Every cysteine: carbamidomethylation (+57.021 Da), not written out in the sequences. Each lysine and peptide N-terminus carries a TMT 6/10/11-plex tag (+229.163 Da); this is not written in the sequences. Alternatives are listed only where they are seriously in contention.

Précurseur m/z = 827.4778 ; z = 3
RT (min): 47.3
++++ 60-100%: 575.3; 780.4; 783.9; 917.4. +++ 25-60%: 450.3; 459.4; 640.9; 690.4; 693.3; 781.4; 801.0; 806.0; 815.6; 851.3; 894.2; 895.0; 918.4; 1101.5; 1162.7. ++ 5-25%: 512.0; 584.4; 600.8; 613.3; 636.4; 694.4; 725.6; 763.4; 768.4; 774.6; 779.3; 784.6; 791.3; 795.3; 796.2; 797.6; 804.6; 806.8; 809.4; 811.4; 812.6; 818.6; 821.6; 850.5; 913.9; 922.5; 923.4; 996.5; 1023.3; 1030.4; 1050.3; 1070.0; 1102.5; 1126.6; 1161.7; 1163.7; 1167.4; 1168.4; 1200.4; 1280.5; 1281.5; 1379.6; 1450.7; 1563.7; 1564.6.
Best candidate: VTYESLTSGIVAIHSGFKL [confident]
Mods: only the fixed ones
Monoisotopic mass: 2479.4092 Da
Stretches of unproven order: V1-S5, S8-G9
Peak labels:
459.4	y6++
575.3	b9-H2O++
584.4	b9++
600.8	y9++
636.4	y3+
640.9	b10++
690.4	b11++
693.3	y4+
694.4	y4+ M+1
725.6	b12++
763.4	y5-NH3+
780.4	y5+
781.4	y5+ M+1
783.9	b18+++
791.3	b5-H2O+
809.4	b5+
821.6	prec-H2O+++
851.3	b14++
895.0	b15++
913.9	b16-H2O++
917.4	y6+
918.4	y6+ M+1
922.5	b6+
923.4	b6+ M+1
996.5	b17++
1023.3	b7+
1030.4	y7+
1101.5	y8+
1102.5	y8+ M+1
1167.4	b9+
1168.4	b9+ M+1
1280.5	b10+
1281.5	b10+ M+1
1379.6	b11+
1450.7	b12+
1563.7	b13+
1564.6	b13+ M+1

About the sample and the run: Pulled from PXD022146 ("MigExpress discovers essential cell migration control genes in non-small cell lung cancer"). The sample under study is from Homo sapiens. The sample: material: cultured cells (cell lysate); medium: RPMI with 10% FBS. The peptides result from digestion with trypsin. Acquired on Orbitrap Fusion Lumos with CID. Fragment masses are of low resolution, good to about 0.5 m/z.